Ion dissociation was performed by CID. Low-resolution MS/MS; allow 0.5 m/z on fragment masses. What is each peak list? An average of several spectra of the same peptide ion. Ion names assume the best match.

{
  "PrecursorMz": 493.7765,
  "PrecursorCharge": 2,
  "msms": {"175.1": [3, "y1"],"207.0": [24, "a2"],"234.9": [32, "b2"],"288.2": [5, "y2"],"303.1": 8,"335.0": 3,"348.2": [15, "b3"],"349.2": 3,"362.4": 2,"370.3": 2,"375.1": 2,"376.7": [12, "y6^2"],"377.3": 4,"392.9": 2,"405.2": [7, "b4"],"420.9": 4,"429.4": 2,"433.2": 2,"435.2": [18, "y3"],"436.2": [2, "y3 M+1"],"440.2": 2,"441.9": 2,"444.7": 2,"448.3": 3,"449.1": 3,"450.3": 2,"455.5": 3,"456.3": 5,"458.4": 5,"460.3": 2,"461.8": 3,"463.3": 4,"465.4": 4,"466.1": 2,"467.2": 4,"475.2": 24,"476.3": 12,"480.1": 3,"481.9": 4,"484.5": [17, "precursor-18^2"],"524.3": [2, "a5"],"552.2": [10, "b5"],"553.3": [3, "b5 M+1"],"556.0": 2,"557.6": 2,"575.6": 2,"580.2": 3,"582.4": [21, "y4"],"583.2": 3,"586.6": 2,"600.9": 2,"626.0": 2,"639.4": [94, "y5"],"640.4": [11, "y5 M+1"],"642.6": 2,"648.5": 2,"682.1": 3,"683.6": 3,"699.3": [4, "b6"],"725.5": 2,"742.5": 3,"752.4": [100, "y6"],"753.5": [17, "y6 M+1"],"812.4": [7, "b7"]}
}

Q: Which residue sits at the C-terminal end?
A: Arginine [R].

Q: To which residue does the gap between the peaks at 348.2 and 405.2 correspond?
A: The gap comes to 57.0. The residue that fits is glycine (G), residue mass 57.0.

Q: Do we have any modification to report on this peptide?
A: No modification to report.

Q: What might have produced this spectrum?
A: AYLGFFLR
Confidence: 99%
Close rivals: none

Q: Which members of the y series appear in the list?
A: y1, y2, y3, y4, y5 and y6.

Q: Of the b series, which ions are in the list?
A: b2, b3, b4, b5, b6 and b7.

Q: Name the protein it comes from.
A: Sphingoid long chain base kinase 4 (lcb4, O14159), residues 273 to 280.